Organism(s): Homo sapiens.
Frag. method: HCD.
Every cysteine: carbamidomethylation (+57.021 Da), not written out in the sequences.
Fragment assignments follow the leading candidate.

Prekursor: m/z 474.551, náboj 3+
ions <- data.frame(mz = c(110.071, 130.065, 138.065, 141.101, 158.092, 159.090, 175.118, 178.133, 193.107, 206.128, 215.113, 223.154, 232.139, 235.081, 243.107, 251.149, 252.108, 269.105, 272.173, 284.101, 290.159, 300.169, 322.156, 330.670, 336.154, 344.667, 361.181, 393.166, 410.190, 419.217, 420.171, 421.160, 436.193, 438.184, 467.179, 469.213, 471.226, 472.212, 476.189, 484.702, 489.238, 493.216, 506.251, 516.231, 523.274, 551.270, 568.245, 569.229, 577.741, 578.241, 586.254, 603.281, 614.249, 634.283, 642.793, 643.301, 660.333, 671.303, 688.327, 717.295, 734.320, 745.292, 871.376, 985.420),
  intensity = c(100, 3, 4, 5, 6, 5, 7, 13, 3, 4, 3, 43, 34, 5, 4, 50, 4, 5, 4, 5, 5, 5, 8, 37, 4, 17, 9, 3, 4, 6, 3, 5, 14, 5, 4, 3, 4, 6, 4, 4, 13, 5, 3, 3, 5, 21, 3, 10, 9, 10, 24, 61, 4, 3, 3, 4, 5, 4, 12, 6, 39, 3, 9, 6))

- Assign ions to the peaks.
  110.071 (imm(H)); 158.092 (y1-17); 159.090 (imm(W)); 175.118 (y1); 215.113 (y2-17); 223.154 (a2); 232.139 (y2); 243.107 (int NQ); 251.149 (b2); 252.108 (int NH); 269.105 (int HM); 272.173 (int LW-28); 300.169 (int LW); 336.154 (b5-17^2+); 344.667 (b5^2+); 361.181 (y3); 410.190 (b6^2+); 419.217 (b3-18); 436.193 (y7^2+); 438.184 (int WNH); 471.226 (y4-18); 472.212 (y4-17); 484.702 (y8-17^2+); 489.238 (y4); 493.216 (y8^2+); 523.274 (a4); 551.270 (b4); 569.229 (int WNHM); 577.741 (y9-17^2+); 578.241 (y9-17^2+ 13C); 586.254 (y9^2+); 603.281 (y5); 634.283 (y10-17^2+); 642.793 (y10^2+); 643.301 (y10^2+ 13C); 660.333 (a5); 671.303 (b5-17); 688.327 (b5); 717.295 (y6-17); 734.320 (y6); 871.376 (y7); 985.420 (y8)

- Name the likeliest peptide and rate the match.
  HLWNHMNQEGR (99%)